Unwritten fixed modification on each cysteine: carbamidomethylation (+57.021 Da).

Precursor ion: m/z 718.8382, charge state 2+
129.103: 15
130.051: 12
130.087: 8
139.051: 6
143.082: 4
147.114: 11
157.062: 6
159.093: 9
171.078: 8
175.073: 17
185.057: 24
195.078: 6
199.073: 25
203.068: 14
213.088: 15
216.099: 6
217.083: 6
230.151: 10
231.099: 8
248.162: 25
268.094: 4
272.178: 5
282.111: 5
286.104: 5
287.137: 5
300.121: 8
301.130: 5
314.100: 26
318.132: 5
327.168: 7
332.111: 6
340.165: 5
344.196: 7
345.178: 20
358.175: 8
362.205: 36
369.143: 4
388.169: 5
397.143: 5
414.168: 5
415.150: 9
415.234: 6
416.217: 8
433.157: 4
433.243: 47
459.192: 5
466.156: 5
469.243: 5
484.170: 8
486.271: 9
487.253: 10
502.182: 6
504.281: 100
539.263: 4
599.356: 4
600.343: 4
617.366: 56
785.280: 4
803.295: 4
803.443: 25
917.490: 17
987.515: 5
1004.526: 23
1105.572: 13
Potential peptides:
* DSETSNWIAANTK, 0.99
PTMs: none
Calculated monoisotopic mass: 1435.6579 Da
Error: +2.7 ppm
Bonds covered: 11 of 12
Protein match: E3 ubiquitin-protein ligase ARIH1 (ARIH1, Q9Y4X5)
Peaks accounted for: 129.103 [y1-H2O], 130.087 [y1-NH3], 143.082 [internal AA], 147.114 [y1], 159.093 [imm(W)], 175.073 [a2], 185.057 [b2-H2O], 199.073 [internal SE-H2O], 203.068 [b2], 213.088 [internal ET-H2O], 216.099 [internal NT], 217.083 [internal SE], 230.151 [y2-H2O], 231.099 [internal ET], 248.162 [y2], 287.137 [internal ANT], 300.121 [internal SET-H2O], 301.130 [internal NW], 314.100 [b3-H2O], 318.132 [internal SET], 332.111 [b3], 344.196 [y3-H2O], 345.178 [y3-NH3], 358.175 [internal AANT], 362.205 [y3], 415.150 [b4-H2O], 415.234 [y4-H2O], 416.217 [y4-NH3], 433.157 [b4], 433.243 [y4], 486.271 [y5-H2O], 487.253 [y5-NH3], 502.182 [b5-H2O], 504.281 [y5], 599.356 [y6-H2O], 600.343 [y6-NH3], 617.366 [y6], 803.295 [b7-NH3], 803.443 [y7], 917.490 [y8], 1004.526 [y9], 1105.572 [y10]

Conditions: Organism of origin: Homo sapiens. Precursors were fragmented using HCD.